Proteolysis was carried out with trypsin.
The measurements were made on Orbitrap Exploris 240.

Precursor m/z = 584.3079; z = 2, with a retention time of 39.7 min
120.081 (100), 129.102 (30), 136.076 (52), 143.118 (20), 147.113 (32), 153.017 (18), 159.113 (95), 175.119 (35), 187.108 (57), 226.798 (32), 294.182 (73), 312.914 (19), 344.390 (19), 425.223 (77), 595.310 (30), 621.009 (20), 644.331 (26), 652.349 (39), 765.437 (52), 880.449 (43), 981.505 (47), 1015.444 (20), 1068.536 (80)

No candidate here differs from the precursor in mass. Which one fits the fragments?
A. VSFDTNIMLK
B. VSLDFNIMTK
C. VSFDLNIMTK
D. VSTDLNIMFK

Pick D, VSTDLNIMFK. Matching b and y ions: 4 for A, 4 for B, 4 for C and 9 for D.

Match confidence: near certain, 99%
Peaks accounted for:
imm(F): 120.08
y1-H2O: 129.10
y1: 147.11
a2: 159.11
b2: 187.11
y2: 294.18
y3: 425.22
y5: 652.35
y6: 765.44
y7: 880.45
y8: 981.51
y9: 1068.54